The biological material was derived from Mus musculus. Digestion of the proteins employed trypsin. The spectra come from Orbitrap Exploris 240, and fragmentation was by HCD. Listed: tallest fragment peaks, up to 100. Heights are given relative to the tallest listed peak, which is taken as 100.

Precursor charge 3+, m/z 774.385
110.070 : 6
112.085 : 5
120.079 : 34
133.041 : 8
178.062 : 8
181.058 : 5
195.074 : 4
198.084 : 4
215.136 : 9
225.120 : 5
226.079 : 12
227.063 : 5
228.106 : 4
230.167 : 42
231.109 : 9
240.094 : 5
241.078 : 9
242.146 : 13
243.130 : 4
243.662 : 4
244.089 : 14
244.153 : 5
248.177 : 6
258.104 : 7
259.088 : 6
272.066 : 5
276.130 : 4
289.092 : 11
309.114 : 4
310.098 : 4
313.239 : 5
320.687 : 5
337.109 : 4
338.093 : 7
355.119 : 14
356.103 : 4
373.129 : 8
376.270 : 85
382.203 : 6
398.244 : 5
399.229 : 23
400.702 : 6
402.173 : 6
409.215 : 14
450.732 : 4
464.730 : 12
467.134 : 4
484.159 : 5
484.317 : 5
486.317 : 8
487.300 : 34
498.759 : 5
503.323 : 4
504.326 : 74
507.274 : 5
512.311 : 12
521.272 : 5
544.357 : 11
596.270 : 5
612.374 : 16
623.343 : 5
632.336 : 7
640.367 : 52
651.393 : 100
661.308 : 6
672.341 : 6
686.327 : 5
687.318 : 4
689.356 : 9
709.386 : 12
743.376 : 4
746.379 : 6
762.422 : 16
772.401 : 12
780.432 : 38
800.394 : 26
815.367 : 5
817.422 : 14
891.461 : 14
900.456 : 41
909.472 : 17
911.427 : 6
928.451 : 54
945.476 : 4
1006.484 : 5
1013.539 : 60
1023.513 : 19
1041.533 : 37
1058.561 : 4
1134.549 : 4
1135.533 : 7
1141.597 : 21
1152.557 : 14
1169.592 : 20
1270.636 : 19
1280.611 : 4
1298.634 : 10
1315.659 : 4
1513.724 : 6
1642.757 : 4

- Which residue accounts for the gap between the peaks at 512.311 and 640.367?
  The step is 128.056; glutamine (Q) has residue mass 128.059 and matches it.

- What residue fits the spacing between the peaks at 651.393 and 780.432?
  The gap equals 129.039 and corresponds to glutamate (E), which has a residue mass of 129.043.

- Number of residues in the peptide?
  Length: 16 residues.

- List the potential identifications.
  LERLQC(cam)QLQENEEFQK(tmt) (almost certain)

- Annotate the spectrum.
  112.09 is immonium R-NH3; 120.08 is immonium F; 133.04 is immonium C(cam); 215.14 is a2; 225.12 is b2-H2O; 226.08 is internal EN-H2O; 230.17 is intact tag; 240.09 is internal QE-H2O; 241.08 is internal EE-H2O; 242.15 is internal LQ; 243.13 is b2; 244.09 is internal EN; 244.15 is y2-NH3++; 258.10 is internal QE; 259.09 is internal EE; 276.13 is internal FQ; 289.09 is internal QC(cam); 320.69 is b5++; 355.12 is internal ENE-H2O; 373.13 is internal ENE; 376.27 is y1; 382.20 is b3-NH3; 398.24 is internal RLQ; 399.23 is b3; 400.70 is b6++; 402.17 is internal LQC(cam); 464.73 is b7++; 484.32 is a4; 486.32 is y2-H2O; 487.30 is y2-NH3; 504.33 is y2; 512.31 is b4; 521.27 is b8++; 612.37 is a5; 623.34 is b5-NH3; 640.37 is b5; 651.39 is y3; 762.42 is y4-H2O; 772.40 is a6; 780.43 is y4; 800.39 is b6; 891.46 is y5-H2O; 900.46 is a7; 909.47 is y5; 911.43 is b7-NH3; 928.45 is b7; 1006.48 is y6-NH3; 1013.54 is a8; 1023.51 is y6; 1041.53 is b8; 1134.55 is y7-H2O; 1135.53 is y7-NH3; 1141.60 is a9; 1152.56 is y7; 1169.59 is b9; 1270.64 is a10; 1280.61 is y8; 1298.63 is b10

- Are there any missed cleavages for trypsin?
  1 skipped, after R3.

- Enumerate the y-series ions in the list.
  y1, y2, y3, y4, y5, y6, y7 and y8.

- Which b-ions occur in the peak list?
  b2, b3, b4, b5, b6, b7, b8, b9 and b10.

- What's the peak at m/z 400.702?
  The ion b6++ accounts for m/z 400.702: the first 6 residues (LERLQC), charge 2+.